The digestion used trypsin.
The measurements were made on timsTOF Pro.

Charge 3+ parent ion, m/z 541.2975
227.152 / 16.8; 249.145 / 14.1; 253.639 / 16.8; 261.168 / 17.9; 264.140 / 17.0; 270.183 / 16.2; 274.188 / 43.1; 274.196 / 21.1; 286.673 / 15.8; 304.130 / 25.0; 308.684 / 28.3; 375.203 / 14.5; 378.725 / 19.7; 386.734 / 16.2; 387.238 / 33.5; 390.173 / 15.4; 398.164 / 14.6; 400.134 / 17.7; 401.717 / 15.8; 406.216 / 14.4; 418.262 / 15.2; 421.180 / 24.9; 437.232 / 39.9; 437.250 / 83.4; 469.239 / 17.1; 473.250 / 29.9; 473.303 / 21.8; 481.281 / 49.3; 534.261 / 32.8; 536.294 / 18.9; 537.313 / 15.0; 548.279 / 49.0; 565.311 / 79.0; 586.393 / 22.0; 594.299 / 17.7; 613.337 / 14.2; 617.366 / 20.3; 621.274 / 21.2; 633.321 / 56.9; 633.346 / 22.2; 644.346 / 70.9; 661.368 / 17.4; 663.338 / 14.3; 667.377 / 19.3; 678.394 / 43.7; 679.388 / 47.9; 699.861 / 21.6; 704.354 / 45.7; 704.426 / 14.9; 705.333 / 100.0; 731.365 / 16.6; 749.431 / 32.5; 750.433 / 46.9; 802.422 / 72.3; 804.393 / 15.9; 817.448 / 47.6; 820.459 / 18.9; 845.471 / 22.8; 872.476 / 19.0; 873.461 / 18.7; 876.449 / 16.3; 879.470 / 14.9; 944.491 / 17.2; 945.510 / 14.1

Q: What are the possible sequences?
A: GGRPLYTGAALQYVR, very strong

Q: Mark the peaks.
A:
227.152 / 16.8 none; 249.145 / 14.1 none; 253.639 / 16.8 none; 261.168 / 17.9 none; 264.140 / 17.0 none; 270.183 / 16.2 none; 274.188 / 43.1 y2; 274.196 / 21.1 none; 286.673 / 15.8 none; 304.130 / 25.0 none; 308.684 / 28.3 none; 375.203 / 14.5 none; 378.725 / 19.7 none; 386.734 / 16.2 none; 387.238 / 33.5 none; 390.173 / 15.4 none; 398.164 / 14.6 none; 400.134 / 17.7 none; 401.717 / 15.8 b8++; 406.216 / 14.4 none; 418.262 / 15.2 none; 421.180 / 24.9 none; 437.232 / 39.9 b9++; 437.250 / 83.4 y3; 469.239 / 17.1 none; 473.250 / 29.9 none; 473.303 / 21.8 none; 481.281 / 49.3 b5; 534.261 / 32.8 none; 536.294 / 18.9 none; 537.313 / 15.0 none; 548.279 / 49.0 y4-NH3; 565.311 / 79.0 y4; 586.393 / 22.0 none; 594.299 / 17.7 none; 613.337 / 14.2 none; 617.366 / 20.3 none; 621.274 / 21.2 none; 633.321 / 56.9 none; 633.346 / 22.2 none; 644.346 / 70.9 b6; 661.368 / 17.4 y5-NH3; 663.338 / 14.3 none; 667.377 / 19.3 y12-H2O++; 678.394 / 43.7 y5; 679.388 / 47.9 none; 699.861 / 21.6 none; 704.354 / 45.7 none; 704.426 / 14.9 none; 705.333 / 100.0 none; 731.365 / 16.6 none; 749.431 / 32.5 y6; 750.433 / 46.9 none; 802.422 / 72.3 b8; 804.393 / 15.9 none; 817.448 / 47.6 none; 820.459 / 18.9 y7; 845.471 / 22.8 none; 872.476 / 19.0 none; 873.461 / 18.7 b9; 876.449 / 16.3 none; 879.470 / 14.9 none; 944.491 / 17.2 b10; 945.510 / 14.1 none

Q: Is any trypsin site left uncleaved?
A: The peptide contains none.

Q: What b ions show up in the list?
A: b5, b6, b8, b9 and b10.

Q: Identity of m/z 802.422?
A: m/z 802.422 is b8: the first 8 residues (GGRPLYTG), charge 1+.

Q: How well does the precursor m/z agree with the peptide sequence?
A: The deviation from the calculated m/z of 541.2985 is -1.8 ppm.